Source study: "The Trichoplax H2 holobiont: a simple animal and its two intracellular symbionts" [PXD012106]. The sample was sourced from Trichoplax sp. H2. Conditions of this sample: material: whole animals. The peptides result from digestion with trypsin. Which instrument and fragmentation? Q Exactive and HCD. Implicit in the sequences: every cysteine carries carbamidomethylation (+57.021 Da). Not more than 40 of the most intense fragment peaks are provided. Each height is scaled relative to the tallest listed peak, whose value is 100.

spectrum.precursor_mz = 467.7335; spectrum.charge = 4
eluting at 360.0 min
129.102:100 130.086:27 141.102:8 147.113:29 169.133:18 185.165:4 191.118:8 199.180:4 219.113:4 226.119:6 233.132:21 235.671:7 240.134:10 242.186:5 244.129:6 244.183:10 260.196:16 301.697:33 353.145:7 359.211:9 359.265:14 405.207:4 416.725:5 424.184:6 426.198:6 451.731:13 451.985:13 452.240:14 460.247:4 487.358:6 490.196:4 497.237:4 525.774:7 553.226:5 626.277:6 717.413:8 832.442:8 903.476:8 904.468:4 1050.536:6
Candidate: M[+15.9949]INDAEKFADDDKVLK
Assignment confidence: 0.99
PTMs: oxidation on M1 | Theoretical neutral mass: 1866.9033 Da | Share of listed intensity explained: 84% | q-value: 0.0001 | Observed mass: 1866.905 Da | Residues whose order the peaks leave open: M1-D4, A5-K7
Annotation:
mz,ion
129.10,y1-H2O
301.70,y5++
147.11,y1
130.09,y1-NH3
233.13,a2
260.20,y2
359.27,y3
452.24,y8++
451.99,p-CH4SO++++ isotope
451.73,p-CH4SO++++
244.18,y4++
359.21,y6++
191.12,FA-CO internal
717.41,y6
832.44,y7
903.48,y8
525.77,y9++
235.67,y4-NH3++
1050.54,y9
626.28,b6-CH4SO
244.13,DK internal
426.20,b4-CH4SO
487.36,y4
242.19,y2-H2O
416.73,y7++
490.20,b4
497.24,b5-CH4SO
460.25,y12+++
219.11,FA internal